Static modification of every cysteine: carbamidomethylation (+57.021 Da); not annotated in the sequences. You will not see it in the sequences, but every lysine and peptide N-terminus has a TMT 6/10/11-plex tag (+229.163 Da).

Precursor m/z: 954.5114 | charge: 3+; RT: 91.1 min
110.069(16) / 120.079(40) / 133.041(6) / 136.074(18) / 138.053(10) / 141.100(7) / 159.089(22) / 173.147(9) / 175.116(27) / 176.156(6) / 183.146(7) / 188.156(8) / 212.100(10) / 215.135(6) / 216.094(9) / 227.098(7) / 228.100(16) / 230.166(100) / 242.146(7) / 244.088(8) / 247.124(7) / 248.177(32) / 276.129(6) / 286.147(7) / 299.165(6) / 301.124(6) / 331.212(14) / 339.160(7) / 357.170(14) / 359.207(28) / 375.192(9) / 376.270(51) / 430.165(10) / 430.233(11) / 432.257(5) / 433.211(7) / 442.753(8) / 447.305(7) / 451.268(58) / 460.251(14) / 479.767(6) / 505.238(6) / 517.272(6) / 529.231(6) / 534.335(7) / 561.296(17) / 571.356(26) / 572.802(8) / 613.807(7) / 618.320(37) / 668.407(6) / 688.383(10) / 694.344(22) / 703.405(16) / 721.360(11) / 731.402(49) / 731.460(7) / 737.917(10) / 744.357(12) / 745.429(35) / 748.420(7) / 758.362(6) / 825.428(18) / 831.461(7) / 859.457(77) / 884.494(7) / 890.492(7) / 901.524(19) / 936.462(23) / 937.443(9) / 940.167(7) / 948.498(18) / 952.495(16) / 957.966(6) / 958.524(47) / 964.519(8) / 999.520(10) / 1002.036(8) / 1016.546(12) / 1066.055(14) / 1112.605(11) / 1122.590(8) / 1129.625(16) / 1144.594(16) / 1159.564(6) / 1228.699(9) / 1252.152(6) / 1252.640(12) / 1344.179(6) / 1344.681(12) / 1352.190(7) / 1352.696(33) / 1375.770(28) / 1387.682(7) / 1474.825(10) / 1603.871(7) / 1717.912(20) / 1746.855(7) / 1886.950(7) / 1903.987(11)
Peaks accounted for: 376.270: y1 +K | 534.335: y3 +GT | 745.429: y5 +PN | 901.524: y6 +R | 451.268: y6++ | 1016.546: y7 +D | 1129.625: y8 +I | 1228.699: y9 +V | 1375.770: y10 +F | 688.383: y10++ | 1474.825: y11 +V | 737.917: y11++ | 1603.871: y12 +E | 1717.912: y13 +N | 1903.987: y14 +W | 952.495: y14++ | 1002.036: y15++ +V | 1066.055: y16++ +Q | 1252.152: y20++ | 359.207: b1 +E | 460.251: b2 +T | 561.296: b3 +T | 618.320: b4 +G | 731.402: b5 +I | 859.457: b6 +Q | 958.524: b7 +V | 1144.594: b8 +W | 1387.682: b10 +NE | 884.494: y6-NH3 | 442.753: y6-NH3++ | 999.520: y7-NH3 | 1112.605: y8-NH3 | 1886.950: y14-NH3 | 331.212: a1 | 432.257: a2 | 703.405: a5 | 831.461: a6 | 948.498: precursor-H2O+++ | 212.100: int PN | 216.094: int NE-CO | 242.146: int IQ | 244.088: int NE | 299.165: int GIQ | 301.124: int WN | 430.165: int WNE | 529.231: int VWNE | 120.079: imm F | 159.089: imm W | 230.166: tag ion
Shortlist: {"ETTGIQVWNEVFVIDRPNGTK": "99%"}
Formula: C123[13C]8H207N31[15N]2O38
Theoretical neutral mass: 2860.5489 Da
Measured neutral mass: 2860.512 Da
Residues whose order the peaks leave open: P17-N18, G19-T20

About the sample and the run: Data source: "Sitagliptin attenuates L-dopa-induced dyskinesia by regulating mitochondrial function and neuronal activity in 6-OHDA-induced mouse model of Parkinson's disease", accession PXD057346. In terms of species, the sample is from Mus musculus. The protease used was trypsin. Setup: Orbitrap Exploris 240, HCD.